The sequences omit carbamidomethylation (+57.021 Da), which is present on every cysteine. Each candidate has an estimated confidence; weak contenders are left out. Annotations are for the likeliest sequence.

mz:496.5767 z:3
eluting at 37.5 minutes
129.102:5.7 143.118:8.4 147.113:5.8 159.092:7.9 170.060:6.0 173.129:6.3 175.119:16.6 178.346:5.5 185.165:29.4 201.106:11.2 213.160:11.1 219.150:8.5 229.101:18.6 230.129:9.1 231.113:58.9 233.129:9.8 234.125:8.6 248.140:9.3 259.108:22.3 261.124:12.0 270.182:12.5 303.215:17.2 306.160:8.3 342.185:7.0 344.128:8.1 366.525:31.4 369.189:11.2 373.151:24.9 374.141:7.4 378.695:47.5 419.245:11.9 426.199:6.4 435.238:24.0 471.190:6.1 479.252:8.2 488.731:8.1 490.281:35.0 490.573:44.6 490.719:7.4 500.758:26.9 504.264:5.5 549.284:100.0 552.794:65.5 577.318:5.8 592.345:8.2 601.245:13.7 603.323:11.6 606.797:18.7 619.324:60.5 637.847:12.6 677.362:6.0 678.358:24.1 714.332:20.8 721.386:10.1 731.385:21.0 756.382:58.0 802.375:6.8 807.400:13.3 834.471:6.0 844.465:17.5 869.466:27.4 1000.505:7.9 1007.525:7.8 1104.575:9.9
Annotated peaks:
175.119 y1
201.106 PM-CO internal
229.101 PM internal
248.140 a2
259.108 b2-NH3
306.160 y2
342.185 PML internal
344.128 DPM internal
366.525 y9+++
373.151 b3-H2O
378.695 y6++
419.245 y3
426.199 b7-H2O++
435.238 y7++
471.190 b4-NH3
490.281 y4
490.573 p-H2O+++
490.719 b8-H2O++
500.758 y8++
549.284 y9++
601.245 b5-H2O
606.797 y10++
619.324 y5
714.332 b6-H2O
756.382 y6
869.466 y7
1000.505 y8
Interpretation: QFDPMLHEAIMR
Confidence: 0.99
Chemical formula: C65H102N18O18S2 | Monoisotopic mass: 1486.7061 Da | Precursor mass error: +1.5 ppm | Share of listed intensity explained: 58% | Bonds covered: 10 of 11 | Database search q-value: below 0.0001 | Precursor neutral mass: 1486.708 Da | Order taken from the database: Q1-F2
Probable second peptide in the scan: VLGLPYLQGQDKR (3+, m/z 496.28): b2 213.160, b3 270.182, y2 303.215, y5 603.323, y6 731.385, y7 844.465, y8 1007.525, y9 1104.575

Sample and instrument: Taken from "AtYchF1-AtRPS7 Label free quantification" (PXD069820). Biological source: Arabidopsis thaliana. Sample details: material: whole seedlings; time: 11 days old. Peptides were produced with trypsin as the protease. Acquisition details: instrument Orbitrap Fusion Lumos, fragmentation HCD.